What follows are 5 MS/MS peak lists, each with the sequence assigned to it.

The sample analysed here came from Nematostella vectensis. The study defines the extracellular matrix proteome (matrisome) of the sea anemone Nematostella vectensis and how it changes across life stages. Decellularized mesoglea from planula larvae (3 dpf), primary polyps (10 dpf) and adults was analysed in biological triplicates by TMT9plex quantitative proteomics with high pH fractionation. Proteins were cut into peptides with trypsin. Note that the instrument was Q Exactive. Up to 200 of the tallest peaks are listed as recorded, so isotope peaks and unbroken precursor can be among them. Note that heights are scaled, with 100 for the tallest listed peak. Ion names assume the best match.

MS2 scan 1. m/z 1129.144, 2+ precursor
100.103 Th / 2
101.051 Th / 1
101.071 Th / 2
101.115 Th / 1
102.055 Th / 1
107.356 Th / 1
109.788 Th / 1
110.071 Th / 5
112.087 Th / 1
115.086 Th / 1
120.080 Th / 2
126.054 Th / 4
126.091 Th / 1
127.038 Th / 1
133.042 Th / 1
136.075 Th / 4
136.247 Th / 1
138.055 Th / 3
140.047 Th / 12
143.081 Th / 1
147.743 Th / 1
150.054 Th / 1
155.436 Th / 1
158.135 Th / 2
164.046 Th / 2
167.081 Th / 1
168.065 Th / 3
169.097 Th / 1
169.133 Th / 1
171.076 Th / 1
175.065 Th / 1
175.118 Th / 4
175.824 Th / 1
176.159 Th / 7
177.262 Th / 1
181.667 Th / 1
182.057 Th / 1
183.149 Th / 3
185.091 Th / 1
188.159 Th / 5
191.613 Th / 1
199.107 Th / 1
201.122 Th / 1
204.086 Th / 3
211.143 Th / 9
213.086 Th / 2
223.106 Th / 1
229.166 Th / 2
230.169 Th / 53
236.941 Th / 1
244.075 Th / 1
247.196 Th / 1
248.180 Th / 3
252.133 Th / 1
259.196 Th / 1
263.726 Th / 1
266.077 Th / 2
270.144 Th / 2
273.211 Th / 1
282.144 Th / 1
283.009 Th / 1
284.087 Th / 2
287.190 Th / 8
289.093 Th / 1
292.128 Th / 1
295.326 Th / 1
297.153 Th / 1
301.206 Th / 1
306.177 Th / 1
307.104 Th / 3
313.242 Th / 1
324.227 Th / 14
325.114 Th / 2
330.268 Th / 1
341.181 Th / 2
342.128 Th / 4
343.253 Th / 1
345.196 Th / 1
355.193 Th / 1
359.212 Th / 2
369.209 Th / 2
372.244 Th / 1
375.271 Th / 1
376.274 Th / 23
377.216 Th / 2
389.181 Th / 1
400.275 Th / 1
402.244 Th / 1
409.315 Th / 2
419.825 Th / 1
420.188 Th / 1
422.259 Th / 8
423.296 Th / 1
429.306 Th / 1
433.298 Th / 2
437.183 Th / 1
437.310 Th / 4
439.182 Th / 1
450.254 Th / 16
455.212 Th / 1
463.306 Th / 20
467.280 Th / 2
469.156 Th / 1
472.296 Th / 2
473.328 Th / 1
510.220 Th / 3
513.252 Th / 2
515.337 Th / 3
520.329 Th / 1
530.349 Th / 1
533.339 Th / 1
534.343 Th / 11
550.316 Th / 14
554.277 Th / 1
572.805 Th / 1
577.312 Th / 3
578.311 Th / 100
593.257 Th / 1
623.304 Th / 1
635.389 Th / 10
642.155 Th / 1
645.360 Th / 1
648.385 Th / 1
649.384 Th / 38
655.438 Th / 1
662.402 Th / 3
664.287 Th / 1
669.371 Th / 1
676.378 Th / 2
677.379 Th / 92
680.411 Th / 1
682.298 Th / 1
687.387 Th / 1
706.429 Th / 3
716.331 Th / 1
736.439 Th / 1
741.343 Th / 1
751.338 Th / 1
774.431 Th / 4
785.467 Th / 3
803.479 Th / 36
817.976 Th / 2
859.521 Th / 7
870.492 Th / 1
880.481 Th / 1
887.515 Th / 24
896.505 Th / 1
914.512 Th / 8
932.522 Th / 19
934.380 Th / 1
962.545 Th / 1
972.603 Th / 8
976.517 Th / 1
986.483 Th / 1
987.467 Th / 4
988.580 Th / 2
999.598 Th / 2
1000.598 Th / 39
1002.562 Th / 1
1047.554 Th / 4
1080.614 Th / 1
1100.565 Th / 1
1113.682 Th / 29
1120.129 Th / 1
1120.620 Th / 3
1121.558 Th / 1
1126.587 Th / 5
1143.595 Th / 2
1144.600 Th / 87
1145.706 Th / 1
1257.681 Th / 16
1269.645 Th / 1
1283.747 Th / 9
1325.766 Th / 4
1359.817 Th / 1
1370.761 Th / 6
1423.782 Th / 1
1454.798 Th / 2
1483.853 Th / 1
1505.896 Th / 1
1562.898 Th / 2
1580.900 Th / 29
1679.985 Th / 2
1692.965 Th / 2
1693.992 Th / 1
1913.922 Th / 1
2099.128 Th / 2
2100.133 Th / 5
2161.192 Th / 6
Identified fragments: [(101.071, "Imm-Q"), (102.055, "Imm-E"), (136.075, "Imm-Y"), (169.097, "PA internal"), (183.149, "PL-CO internal"), (185.091, "PD-CO internal"), (211.143, "PL internal"), (213.086, "PD internal"), (230.169, "whole tag"), (252.133, "PAT-H2O internal"), (259.196, "a1"), (270.144, "PAT internal"), (287.190, "b1"), (292.128, "YQ internal"), (324.227, "PLL internal"), (341.181, "PATA internal"), (342.128, "PDE internal"), (376.274, "y1"), (422.259, "a2"), (423.296, "VPLL internal"), (437.310, "PLLI internal"), (439.182, "PDEP internal"), (450.254, "b2"), (455.212, "IPDE internal"), (463.306, "y2"), (510.220, "PDEPA internal"), (534.343, "y3"), (550.316, "a3"), (572.805, "y9++"), (578.311, "b3"), (635.389, "y4"), (649.384, "a4"), (677.379, "b4"), (706.429, "y5"), (774.431, "b5"), (785.467, "y6-H2O"), (803.479, "y6"), (859.521, "a6"), (870.492, "b6-NH3"), (887.515, "b6"), (914.512, "y7-H2O"), (932.522, "y7"), (972.603, "a7"), (1000.598, "b7"), (1047.554, "y8"), (1113.682, "b8"), (1120.129, "prec-H2O++"), (1120.620, "prec-NH3++"), (1126.587, "y9-H2O"), (1144.600, "y9"), (1257.681, "y10"), (1325.766, "b10"), (1370.761, "y11"), (1454.798, "b11"), (1483.853, "y12"), (1562.898, "y13-H2O"), (1580.900, "y13"), (1679.985, "y14")]
Sequence: [TMT6plex]-GYQVPLLIPDEPATASK[TMT6plex], probability 99%
Neutral mass: 2256.273 Da

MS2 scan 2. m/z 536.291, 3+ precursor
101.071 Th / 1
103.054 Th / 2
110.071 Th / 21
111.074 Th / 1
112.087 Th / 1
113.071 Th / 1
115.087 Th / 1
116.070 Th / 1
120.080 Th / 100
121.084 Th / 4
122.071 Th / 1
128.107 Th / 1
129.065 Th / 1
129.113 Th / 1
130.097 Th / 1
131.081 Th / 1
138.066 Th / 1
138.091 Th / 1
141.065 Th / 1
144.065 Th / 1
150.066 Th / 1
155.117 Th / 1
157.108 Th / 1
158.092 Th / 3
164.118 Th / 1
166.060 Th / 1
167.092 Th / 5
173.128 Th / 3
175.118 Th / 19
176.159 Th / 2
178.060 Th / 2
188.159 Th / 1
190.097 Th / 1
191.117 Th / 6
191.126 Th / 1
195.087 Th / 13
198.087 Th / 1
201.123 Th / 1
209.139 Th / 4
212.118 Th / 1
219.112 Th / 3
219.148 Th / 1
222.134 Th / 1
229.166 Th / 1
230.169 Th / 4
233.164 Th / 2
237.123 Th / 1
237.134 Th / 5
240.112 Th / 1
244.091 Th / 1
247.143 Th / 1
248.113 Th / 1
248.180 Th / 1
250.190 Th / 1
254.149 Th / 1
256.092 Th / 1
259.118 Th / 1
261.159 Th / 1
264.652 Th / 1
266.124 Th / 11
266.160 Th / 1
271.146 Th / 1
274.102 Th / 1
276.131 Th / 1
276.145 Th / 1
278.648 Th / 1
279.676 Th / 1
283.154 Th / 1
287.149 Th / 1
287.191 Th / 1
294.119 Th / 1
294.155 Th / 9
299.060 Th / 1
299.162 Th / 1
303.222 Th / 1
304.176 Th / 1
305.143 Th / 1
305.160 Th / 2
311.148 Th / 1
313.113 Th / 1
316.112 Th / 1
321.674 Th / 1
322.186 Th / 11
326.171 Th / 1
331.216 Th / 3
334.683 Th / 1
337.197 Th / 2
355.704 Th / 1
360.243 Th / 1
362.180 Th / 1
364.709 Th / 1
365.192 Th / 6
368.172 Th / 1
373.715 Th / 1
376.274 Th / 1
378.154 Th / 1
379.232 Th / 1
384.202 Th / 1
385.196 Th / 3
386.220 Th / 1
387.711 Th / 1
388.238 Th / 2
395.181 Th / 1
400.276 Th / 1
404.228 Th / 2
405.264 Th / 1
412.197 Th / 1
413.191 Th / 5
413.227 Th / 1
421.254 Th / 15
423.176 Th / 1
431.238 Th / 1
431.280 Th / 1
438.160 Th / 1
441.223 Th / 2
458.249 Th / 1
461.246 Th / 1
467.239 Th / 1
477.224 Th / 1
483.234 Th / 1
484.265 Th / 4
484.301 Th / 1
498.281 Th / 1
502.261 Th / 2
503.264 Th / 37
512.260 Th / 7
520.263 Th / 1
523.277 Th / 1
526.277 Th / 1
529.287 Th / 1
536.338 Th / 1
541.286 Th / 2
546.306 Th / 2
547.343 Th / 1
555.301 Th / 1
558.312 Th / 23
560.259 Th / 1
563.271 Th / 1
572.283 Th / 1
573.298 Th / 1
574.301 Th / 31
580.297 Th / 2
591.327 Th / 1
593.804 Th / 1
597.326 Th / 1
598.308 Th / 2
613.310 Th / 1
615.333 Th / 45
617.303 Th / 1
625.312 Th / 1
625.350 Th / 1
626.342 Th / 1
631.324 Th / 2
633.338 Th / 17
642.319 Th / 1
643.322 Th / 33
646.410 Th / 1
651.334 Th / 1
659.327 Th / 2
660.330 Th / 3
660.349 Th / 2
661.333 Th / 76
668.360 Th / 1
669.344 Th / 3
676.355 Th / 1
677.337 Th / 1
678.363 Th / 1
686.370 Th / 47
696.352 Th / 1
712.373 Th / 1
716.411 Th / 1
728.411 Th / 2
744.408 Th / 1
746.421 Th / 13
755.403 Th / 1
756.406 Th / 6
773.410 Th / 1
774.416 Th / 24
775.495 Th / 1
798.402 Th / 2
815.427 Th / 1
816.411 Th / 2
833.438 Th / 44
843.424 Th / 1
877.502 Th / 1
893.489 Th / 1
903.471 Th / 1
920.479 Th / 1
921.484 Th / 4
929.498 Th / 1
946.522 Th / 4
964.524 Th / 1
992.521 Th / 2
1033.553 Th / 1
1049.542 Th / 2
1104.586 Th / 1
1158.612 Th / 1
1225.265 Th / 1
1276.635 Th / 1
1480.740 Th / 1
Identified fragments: [(101.071, "AG-CO internal"), (110.071, "Imm-H"), (111.074, "Imm-H isotope"), (112.087, "Imm-R-NH3"), (120.080, "Imm-F"), (121.084, "Imm-F isotope"), (129.065, "AG internal"), (129.113, "Imm-R"), (157.108, "y1-H2O"), (158.092, "y1-NH3"), (167.092, "GH-CO internal"), (173.128, "SI-CO internal"), (175.118, "y1"), (191.117, "FA-CO internal"), (195.087, "GH internal"), (201.123, "SI internal"), (209.139, "HV-CO internal"), (219.112, "FA internal"), (219.148, "VF-CO internal"), (230.169, "whole tag"), (233.164, "IF-CO internal"), (237.134, "HV internal"), (244.091, "GDA internal"), (247.143, "VF internal"), (256.092, "DAS-H2O internal"), (261.159, "IF internal"), (266.124, "AGH internal"), (271.146, "y4-NH3++"), (274.102, "DAS internal"), (276.131, "FAG internal"), (294.155, "GHV internal"), (303.222, "a1"), (304.176, "y2-H2O"), (305.160, "y2-NH3"), (322.186, "y2"), (331.216, "b1"), (360.243, "a2"), (365.192, "AGHV internal"), (384.202, "HVF internal"), (388.238, "b2"), (404.228, "y3-NH3"), (413.191, "FAGH internal"), (421.254, "y3"), (441.223, "GHVF internal"), (503.264, "b3"), (541.286, "y4-NH3"), (546.306, "a4"), (558.312, "y4"), (574.301, "b4"), (593.804, "b10++"), (598.308, "y5-NH3"), (615.333, "y5"), (633.338, "a5"), (643.322, "b5-H2O"), (661.333, "b5"), (669.344, "y6-NH3"), (686.370, "y6"), (746.421, "a6"), (756.406, "b6-H2O"), (774.416, "b6"), (816.411, "y7-NH3"), (833.438, "y7"), (893.489, "a7"), (903.471, "b7-H2O"), (921.484, "b7"), (929.498, "y8-NH3"), (946.522, "y8"), (964.524, "a8"), (992.521, "b8"), (1033.553, "y9"), (1049.542, "b9"), (1104.586, "y10"), (1276.635, "y12")]
Sequence: [TMT6plex]-TGDASIFAGHVFR, probability 99%
Neutral mass: 1605.851 Da

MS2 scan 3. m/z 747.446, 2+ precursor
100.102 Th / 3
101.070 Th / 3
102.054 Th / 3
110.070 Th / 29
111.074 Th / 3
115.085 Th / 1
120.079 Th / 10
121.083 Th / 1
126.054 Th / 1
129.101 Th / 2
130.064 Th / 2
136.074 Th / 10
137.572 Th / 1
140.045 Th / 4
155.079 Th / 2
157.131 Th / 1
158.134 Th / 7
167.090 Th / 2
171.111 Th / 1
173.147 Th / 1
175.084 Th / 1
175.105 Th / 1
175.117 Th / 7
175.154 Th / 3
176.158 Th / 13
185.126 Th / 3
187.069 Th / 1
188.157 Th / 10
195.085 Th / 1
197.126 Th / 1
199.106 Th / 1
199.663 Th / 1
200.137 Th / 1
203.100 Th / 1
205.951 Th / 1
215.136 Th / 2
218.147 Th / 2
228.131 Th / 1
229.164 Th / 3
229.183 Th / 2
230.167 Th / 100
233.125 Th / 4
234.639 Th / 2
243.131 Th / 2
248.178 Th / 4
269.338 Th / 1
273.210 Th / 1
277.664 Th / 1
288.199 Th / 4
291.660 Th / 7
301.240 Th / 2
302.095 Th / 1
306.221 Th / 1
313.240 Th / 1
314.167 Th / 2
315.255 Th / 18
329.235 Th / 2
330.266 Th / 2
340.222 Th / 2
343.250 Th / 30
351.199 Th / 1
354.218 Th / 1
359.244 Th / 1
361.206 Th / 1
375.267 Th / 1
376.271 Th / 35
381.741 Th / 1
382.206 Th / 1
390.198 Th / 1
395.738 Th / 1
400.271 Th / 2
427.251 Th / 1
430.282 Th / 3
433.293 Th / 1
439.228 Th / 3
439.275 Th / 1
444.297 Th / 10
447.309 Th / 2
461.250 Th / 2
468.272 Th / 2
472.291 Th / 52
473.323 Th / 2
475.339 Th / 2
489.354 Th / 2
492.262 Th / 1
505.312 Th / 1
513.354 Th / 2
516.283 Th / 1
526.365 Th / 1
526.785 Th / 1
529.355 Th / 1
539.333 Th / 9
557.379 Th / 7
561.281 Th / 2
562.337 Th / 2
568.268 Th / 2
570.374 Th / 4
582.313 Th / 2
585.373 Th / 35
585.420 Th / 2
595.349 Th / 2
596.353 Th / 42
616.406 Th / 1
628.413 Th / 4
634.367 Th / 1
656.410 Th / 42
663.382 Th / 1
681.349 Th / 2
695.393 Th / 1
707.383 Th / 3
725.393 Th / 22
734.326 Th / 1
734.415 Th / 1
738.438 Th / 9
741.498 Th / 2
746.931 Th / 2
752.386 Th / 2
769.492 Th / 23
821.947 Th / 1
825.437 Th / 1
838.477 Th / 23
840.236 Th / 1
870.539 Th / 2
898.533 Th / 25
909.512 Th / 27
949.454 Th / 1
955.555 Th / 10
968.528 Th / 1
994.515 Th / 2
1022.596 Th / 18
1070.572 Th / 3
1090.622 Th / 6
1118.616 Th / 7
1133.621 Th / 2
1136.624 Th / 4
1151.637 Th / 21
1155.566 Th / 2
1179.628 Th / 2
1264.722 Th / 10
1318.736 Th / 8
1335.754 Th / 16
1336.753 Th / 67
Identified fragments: [(102.054, "Imm-E"), (136.074, "Imm-Y"), (157.131, "LA-CO internal"), (185.126, "LA internal"), (187.069, "EG internal"), (215.136, "EL-CO internal"), (230.167, "whole tag"), (243.131, "EL internal"), (314.167, "ELA internal"), (315.255, "a1"), (343.250, "b1"), (359.244, "y1-NH3"), (376.271, "y1"), (427.251, "ELAL internal"), (444.297, "a2"), (472.291, "b2"), (539.333, "y2"), (557.379, "a3"), (585.373, "b3"), (596.353, "y3"), (628.413, "a4"), (656.410, "b4"), (707.383, "y4-H2O"), (725.393, "y4"), (738.438, "prec-H2O++"), (741.498, "a5"), (769.492, "b5"), (838.477, "y5"), (870.539, "a6"), (898.533, "b6"), (909.512, "y6"), (955.555, "b7"), (1022.596, "y7"), (1090.622, "a8"), (1118.616, "b8"), (1133.621, "y8-H2O"), (1151.637, "y8")]
Sequence: [TMT6plex]-LELALEGYK[TMT6plex], probability 99%
Neutral mass: 1492.877 Da

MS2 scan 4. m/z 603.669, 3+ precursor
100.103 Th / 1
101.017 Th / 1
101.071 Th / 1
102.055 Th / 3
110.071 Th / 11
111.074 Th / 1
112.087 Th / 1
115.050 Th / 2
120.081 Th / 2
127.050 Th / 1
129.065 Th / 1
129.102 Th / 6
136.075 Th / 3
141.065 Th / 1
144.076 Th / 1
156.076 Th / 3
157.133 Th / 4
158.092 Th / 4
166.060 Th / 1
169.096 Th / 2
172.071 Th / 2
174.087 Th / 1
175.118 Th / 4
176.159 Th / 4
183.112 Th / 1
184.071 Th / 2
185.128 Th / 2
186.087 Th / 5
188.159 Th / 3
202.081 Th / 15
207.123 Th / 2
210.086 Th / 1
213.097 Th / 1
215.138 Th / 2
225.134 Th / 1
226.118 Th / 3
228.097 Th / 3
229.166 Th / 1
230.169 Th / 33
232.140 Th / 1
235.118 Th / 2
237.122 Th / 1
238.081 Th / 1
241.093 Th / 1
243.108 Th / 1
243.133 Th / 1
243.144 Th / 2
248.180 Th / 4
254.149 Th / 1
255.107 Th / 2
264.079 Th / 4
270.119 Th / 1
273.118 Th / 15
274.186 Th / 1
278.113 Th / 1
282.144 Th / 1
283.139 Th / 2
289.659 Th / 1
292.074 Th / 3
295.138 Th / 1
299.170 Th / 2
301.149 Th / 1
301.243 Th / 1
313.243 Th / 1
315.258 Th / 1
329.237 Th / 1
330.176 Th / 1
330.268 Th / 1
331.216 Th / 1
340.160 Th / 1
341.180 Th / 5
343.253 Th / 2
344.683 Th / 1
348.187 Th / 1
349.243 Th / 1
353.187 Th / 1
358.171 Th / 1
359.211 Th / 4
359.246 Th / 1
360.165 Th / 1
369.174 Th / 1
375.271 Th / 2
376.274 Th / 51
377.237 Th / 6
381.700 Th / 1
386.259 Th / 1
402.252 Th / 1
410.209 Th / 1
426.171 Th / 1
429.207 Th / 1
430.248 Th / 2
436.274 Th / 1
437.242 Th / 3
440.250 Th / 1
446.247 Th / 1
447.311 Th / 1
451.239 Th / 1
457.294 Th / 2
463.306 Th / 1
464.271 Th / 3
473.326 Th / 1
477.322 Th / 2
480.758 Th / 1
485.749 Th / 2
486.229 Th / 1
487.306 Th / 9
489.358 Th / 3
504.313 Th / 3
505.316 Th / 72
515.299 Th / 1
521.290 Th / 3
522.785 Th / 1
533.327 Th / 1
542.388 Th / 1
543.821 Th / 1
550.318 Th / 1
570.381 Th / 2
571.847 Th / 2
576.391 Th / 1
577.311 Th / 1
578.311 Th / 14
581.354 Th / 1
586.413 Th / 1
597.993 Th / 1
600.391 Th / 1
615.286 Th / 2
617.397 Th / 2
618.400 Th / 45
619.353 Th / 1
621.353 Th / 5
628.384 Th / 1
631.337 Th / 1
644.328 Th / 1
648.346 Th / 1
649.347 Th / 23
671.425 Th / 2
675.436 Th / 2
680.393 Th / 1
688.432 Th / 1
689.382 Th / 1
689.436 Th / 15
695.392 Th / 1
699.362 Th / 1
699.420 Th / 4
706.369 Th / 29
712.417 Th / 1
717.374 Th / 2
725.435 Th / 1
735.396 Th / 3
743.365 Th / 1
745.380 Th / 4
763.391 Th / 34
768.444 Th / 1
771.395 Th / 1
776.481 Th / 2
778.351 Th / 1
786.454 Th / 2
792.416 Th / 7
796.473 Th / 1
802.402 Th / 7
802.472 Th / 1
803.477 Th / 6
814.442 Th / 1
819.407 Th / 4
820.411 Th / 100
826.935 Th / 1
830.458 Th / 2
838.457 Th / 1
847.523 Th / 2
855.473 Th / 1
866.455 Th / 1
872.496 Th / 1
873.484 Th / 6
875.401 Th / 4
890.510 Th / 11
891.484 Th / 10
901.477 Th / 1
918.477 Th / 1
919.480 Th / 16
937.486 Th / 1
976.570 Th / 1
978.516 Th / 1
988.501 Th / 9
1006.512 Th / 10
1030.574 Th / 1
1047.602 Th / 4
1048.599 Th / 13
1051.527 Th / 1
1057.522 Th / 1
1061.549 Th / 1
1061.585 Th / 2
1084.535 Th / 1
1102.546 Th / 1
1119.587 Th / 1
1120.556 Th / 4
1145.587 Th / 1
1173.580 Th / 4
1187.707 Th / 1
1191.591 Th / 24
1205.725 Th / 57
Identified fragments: [(101.071, "GA-CO internal"), (102.055, "Imm-E"), (115.050, "GG internal"), (120.081, "Imm-F"), (129.065, "GA internal"), (157.133, "AL-CO internal"), (158.092, "NA-CO internal"), (172.071, "GGG internal"), (174.087, "SN-CO internal"), (184.071, "SN-H2O internal"), (185.128, "AL internal"), (186.087, "NA internal"), (202.081, "SN internal"), (215.138, "LE-CO internal"), (230.169, "whole tag"), (243.108, "GGAG internal"), (243.133, "LE internal"), (255.107, "SNA-H2O internal"), (273.118, "SNA internal"), (283.139, "VSN-H2O internal"), (299.170, "NAL internal"), (301.149, "VSN internal"), (349.243, "a1"), (358.171, "GVSN internal"), (359.246, "y1-NH3"), (376.274, "y1"), (377.237, "b1"), (436.274, "a2"), (437.242, "y6-NH3++"), (464.271, "b2"), (487.306, "y2-H2O"), (505.316, "y2"), (521.290, "b3"), (550.318, "a4"), (578.311, "b4"), (597.993, "prec-NH3+++"), (600.391, "y3-H2O"), (618.400, "y3"), (621.353, "a5"), (631.337, "b5-H2O"), (649.347, "b5"), (671.425, "y4-H2O"), (689.436, "y4"), (706.369, "b6"), (735.396, "a7"), (745.380, "b7-H2O"), (763.391, "b7"), (786.454, "y5-NH3"), (792.416, "a8"), (802.402, "b8-H2O"), (803.477, "y5"), (820.411, "b8"), (872.496, "y6-H2O"), (873.484, "y6-NH3"), (890.510, "y6"), (891.484, "a9"), (901.477, "b9-H2O"), (919.480, "b9"), (978.516, "a10"), (988.501, "b10-H2O"), (1006.512, "b10"), (1102.546, "b11-H2O"), (1120.556, "b11"), (1173.580, "b12-H2O"), (1191.591, "b12")]
Sequence: [TMT6plex]-FSGGAGGGVSNALEK[TMT6plex], probability 99%
Neutral mass: 1807.985 Da

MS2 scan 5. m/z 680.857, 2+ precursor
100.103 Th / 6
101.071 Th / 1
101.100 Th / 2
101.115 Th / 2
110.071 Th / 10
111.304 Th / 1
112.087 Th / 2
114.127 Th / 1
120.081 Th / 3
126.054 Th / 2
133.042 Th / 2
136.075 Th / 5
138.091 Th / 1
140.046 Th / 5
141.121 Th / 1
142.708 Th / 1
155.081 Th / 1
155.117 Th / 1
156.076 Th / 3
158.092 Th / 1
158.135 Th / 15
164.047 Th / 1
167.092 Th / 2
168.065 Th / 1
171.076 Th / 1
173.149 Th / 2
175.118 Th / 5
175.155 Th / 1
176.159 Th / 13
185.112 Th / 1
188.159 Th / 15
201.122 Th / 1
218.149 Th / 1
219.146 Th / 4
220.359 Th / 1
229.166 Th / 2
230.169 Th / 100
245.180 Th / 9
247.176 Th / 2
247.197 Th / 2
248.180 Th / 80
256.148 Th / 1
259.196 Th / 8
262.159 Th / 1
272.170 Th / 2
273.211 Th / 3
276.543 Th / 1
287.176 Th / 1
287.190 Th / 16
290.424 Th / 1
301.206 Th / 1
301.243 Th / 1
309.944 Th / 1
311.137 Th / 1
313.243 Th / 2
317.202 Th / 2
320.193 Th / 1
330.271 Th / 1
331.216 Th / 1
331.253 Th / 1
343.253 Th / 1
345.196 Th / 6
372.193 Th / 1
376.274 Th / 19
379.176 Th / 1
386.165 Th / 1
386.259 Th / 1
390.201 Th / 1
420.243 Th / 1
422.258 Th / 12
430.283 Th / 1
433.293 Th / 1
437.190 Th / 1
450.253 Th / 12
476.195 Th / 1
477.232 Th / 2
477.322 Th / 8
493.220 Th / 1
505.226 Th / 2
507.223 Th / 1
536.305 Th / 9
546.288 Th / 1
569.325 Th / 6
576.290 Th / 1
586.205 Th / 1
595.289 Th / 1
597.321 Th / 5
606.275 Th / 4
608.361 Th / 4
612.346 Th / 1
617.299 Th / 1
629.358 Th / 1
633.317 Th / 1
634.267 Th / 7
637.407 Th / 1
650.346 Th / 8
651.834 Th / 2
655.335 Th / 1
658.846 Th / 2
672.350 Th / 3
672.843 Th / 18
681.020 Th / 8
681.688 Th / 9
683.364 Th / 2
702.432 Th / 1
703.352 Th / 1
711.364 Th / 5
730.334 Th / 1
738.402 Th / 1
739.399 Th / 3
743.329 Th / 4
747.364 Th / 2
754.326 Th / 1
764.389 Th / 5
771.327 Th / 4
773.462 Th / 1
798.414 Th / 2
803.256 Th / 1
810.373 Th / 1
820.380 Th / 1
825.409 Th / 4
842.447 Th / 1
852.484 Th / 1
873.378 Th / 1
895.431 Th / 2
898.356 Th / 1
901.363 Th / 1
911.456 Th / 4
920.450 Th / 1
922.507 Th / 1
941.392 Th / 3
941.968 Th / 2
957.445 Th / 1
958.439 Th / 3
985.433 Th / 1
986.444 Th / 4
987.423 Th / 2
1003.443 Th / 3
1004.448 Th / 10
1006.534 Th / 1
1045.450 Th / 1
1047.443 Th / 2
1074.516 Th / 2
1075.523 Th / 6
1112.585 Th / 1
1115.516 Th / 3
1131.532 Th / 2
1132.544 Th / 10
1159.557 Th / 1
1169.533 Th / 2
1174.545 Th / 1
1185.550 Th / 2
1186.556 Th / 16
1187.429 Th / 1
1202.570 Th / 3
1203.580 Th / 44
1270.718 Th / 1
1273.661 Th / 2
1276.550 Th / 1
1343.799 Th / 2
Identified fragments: [(120.081, "Imm-F"), (133.042, "Imm-C(cam)"), (136.075, "Imm-Y"), (230.169, "whole tag"), (259.196, "a1"), (287.190, "b1"), (376.274, "y1"), (422.258, "a2"), (450.253, "b2"), (536.305, "y2"), (569.325, "a3"), (597.321, "b3"), (633.317, "y3-NH3"), (650.346, "y3"), (683.364, "a4"), (711.364, "b4"), (747.364, "y4-NH3"), (764.389, "y4"), (825.409, "b5"), (911.456, "y5"), (957.445, "a6"), (985.433, "b6"), (1074.516, "y6")]
Sequence: [TMT6plex]-GYFNNC[Carbamidomethyl]K[TMT6plex], probability 99%
Neutral mass: 1359.699 Da